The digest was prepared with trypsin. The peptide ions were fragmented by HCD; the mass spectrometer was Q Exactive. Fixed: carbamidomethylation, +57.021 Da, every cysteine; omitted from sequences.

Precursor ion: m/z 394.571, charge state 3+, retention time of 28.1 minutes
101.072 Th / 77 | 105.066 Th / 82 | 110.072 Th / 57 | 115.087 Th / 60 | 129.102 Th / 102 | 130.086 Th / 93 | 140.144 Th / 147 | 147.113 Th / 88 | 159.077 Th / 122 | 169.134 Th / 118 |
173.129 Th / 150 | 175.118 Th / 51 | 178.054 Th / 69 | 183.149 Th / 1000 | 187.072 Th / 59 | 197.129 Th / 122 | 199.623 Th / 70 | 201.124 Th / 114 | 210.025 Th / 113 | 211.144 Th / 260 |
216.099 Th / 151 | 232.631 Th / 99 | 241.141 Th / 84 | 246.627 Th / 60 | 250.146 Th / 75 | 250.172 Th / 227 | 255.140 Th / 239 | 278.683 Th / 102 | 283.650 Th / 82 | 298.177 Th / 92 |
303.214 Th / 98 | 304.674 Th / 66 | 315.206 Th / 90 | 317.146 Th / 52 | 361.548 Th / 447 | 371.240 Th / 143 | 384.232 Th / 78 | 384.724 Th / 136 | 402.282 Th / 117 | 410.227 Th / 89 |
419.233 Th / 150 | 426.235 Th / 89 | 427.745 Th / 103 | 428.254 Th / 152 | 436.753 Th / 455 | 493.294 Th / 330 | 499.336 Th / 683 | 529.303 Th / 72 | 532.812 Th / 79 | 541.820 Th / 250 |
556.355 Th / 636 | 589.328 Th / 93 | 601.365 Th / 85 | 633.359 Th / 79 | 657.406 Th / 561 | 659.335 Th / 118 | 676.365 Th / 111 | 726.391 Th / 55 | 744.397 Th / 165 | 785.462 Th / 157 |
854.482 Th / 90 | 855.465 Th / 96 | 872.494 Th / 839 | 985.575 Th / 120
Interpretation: VPISQTGPVRK, high
PTMs: none
Theoretical neutral mass: 1180.6928 Da
Explained intensity: 74%
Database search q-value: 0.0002
Ion assignments: [(147.113, "y1"), (303.214, "y2"), (402.282, "y3"), (499.336, "y4"), (250.172, "y4++"), (556.355, "y5"), (278.683, "y5++"), (657.406, "y6"), (785.462, "y7"), (872.494, "y8"), (436.753, "y8++"), (985.575, "y9"), (493.294, "y9++"), (541.820, "y10++"), (361.548, "y10+++"), (197.129, "b2"), (129.102, "y1-H2O"), (130.086, "y1-NH3"), (384.232, "y7-H2O++"), (384.724, "y7-NH3++"), (854.482, "y8-H2O"), (855.465, "y8-NH3"), (427.745, "y8-H2O++"), (532.812, "y10-H2O++"), (169.134, "a2"), (159.077, "TG internal"), (173.129, "IS-CO internal"), (183.149, "PI-CO internal"), (201.124, "IS internal"), (211.144, "PI internal"), (216.099, "SQ internal"), (298.177, "PIS internal"), (317.146, "SQT internal"), (426.235, "PISQ internal"), (101.072, "imm. Q")]